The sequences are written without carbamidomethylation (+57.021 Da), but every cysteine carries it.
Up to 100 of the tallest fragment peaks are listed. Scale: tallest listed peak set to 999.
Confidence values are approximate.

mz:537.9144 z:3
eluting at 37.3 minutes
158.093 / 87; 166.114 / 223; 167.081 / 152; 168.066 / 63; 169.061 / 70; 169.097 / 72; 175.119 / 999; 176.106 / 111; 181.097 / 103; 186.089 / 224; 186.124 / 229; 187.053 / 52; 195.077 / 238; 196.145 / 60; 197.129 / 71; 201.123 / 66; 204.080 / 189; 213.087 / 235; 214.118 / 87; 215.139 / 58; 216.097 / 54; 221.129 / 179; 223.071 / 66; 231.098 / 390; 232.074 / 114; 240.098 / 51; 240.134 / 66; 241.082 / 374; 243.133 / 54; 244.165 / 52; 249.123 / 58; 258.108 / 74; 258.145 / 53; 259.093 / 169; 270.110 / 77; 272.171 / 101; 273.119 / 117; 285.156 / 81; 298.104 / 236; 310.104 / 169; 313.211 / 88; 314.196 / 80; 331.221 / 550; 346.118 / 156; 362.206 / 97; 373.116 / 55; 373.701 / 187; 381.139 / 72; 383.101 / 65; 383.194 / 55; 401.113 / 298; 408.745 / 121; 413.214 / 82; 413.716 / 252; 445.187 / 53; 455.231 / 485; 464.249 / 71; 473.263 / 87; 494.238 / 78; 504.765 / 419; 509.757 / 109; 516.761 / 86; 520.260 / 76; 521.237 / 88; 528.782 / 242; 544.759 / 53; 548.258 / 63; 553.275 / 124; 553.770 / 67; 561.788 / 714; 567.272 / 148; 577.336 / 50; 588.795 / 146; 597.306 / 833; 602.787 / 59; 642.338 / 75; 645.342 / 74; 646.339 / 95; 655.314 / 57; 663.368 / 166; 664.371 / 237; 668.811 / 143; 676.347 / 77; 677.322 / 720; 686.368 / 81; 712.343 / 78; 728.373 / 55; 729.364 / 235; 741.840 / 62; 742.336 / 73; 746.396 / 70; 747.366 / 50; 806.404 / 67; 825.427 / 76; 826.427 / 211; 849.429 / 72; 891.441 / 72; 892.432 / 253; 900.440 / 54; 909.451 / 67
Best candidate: EECANVYSNVDRR [good, 90%]
Chemical formula: C64H102N22O25S
Monoisotopic mass: 1610.7107 Da
Matched intensity: 59%
Bonds covered: 9 of 12
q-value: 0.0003
Observed mass: 1610.721 Da
Peaks accounted for: y1 175.119, y10++ 597.306, y11++ 677.322, y9++ 561.788, y2 331.221, y7++ 455.231, y8++ 504.765, a2 231.098, b2-H2O 241.082, b3-H2O 401.113, y7-NH3 892.432, y6-NH3 729.364, internal NV-CO 186.124, internal AN 186.089, y2++ 166.114, internal CA-CO 204.080, y6++ 373.701, b2 259.093, internal CAN 346.118, y10-NH3++ 588.795, y11-NH3++ 668.811, y9-NH3++ 553.275, internal CA 232.074, y2-H2O 313.211, y1-NH3 158.093, internal NV 214.118, internal ANV 285.156, y2-NH3 314.196, y5-NH3 642.338, y12++ iso1 742.336, y7-H2O 891.441, y6 746.396, y7 909.451, y12++ 741.840, internal CANV 445.187

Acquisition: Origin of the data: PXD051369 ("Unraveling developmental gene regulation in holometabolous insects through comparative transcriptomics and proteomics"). The biological material was derived from Bombyx mori. Sample conditions: material: whole animal; time: pupa, day 3 post-pupation; stage: pupa. The peptides result from digestion with trypsin. Note that the data were acquired on Orbitrap Exploris 480 with HCD fragmentation.